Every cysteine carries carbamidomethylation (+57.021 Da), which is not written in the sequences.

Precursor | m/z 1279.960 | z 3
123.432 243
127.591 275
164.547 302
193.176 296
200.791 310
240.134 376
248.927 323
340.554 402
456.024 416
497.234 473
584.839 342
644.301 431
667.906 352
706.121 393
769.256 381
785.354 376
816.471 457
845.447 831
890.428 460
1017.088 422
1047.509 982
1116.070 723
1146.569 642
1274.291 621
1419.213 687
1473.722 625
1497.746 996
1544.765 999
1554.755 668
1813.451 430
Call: (pyro)-QKEQFSDGVGYSWIDTLKEVAAQQVSDQQLETAR, uncertain, 60%
Observed mass: 3836.858 Da
Interpreted peaks: 845.447 (y7), 1047.509 (y9), 1146.569 (y10), 1473.722 (y13), 1544.765 (y14), 240.134 (b2), 497.234 (b4), 644.301 (b5)

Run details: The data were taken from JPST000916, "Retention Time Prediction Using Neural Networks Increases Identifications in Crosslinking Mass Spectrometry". Organism: Escherichia coli. Sample conditions: material: Fanconi anaemia monoubiquitin ligase complex; extract: SCX fractionation; fraction: SCX 25 to 28. Cleaved with trypsin. MS instrument: Q Exactive.